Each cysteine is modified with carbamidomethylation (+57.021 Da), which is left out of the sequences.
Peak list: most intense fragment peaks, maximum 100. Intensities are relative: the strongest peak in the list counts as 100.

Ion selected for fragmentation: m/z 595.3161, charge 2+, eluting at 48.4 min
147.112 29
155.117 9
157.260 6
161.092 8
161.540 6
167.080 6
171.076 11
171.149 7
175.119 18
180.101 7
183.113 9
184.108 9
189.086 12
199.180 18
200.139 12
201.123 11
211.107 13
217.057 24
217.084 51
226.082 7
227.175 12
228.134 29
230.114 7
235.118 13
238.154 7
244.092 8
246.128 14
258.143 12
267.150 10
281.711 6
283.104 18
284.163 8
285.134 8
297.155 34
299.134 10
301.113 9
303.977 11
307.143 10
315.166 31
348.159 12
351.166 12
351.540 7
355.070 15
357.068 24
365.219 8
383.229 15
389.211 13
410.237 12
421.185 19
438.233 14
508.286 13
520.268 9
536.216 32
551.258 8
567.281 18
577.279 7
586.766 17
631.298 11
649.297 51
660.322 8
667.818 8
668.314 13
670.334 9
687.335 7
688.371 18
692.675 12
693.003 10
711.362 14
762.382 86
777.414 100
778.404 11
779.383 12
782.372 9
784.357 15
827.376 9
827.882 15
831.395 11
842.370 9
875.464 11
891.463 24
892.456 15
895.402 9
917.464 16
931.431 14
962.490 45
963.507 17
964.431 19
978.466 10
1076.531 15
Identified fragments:
mz,ion
147.11,y_1
307.14,y_2
421.19,y_3
536.22,y_4
649.30,y_5
762.38,y_6
875.46,y_7
438.23,y_7^2
962.49,y_8
1076.53,y_9
228.13,b_2
315.17,b_3
211.11,b_2-NH3
297.16,b_3-H2O
410.24,b_4-H2O
200.14,a_2
Top hit: INSIIIDNCK
Certainty: 0.99
Mods: only the fixed ones | Molecular formula: C50H88N14O17S | Error: +0.3 ppm | Backbone bonds with an ion: 9 of 9 | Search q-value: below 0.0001 | Organism: Bos taurus | Measured neutral mass: 1188.618 Da | Residues the ladder does not order: none

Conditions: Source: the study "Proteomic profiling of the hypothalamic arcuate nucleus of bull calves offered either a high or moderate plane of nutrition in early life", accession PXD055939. The biological material was derived from Bos taurus. Sample conditions: material: hypothalamic arcuate nucleus. The digestion used trypsin. The fragmentation method was HCD, and the measurements were made on Q Exactive HF.